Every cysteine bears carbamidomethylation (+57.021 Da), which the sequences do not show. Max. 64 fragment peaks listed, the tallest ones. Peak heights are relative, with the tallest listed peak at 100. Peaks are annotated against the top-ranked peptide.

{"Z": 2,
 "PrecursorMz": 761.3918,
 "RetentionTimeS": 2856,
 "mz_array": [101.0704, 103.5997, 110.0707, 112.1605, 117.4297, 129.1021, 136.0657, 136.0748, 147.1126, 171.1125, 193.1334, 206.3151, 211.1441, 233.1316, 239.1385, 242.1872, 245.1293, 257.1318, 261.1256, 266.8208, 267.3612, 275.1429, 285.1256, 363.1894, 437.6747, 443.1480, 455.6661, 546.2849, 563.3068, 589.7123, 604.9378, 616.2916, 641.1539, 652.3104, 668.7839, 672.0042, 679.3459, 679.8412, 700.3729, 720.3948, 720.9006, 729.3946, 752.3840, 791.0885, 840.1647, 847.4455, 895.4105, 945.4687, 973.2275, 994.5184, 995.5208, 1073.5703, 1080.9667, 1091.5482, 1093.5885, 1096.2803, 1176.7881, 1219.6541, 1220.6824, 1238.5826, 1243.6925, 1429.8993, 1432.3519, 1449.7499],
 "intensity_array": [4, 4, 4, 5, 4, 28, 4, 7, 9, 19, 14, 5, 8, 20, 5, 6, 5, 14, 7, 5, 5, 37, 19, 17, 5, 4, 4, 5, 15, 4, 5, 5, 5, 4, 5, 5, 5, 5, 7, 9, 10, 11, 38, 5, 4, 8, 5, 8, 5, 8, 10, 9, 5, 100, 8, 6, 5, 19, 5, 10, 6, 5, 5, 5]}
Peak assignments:
* 147.1126 = y1 +K
* 363.1894 = y3 +SE
* 563.3068 = y5 +SL
* 700.3729 = y6 +H
* 847.4455 = y7 +F
* 994.5184 = y8 +F
* 1091.5482 = y9 +P
* 546.2849 = y9²⁺
* 1219.6541 = y10 +K
* 129.1021 = y1-H2O
* 239.1385 = b2-CH4SO
* 285.1256 = b2-H2O
* 679.3459 = b11-H2O²⁺
* 679.8412 = b11-NH3²⁺
* 275.1429 = a2
* 729.3946 = precursor-CH4SO²⁺
* 752.3840 = precursor-H2O²⁺
* 242.1872 = IK internal
* 245.1293 = PF internal
* 616.2916 = PFFHS internal
* 110.0707 = Imm-H
* 995.5208 = y8 isotope
Peptide candidates:
- (ac)-M(ox)IKPFFHSLSEK, near certain
Formula: C71H108N16O19S
Precursor mass error: -0.5 ppm
Bond coverage: 8 of 11
From protein: Thioredoxin (TXN, P10599)
Precursor neutral mass: 1520.769 Da
Order not fixed by the main ion series: M1-I2, S8-L9, S10-E11

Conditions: The biological material was derived from Homo sapiens. The digestion used trypsin. Fragment ions were generated by HCD.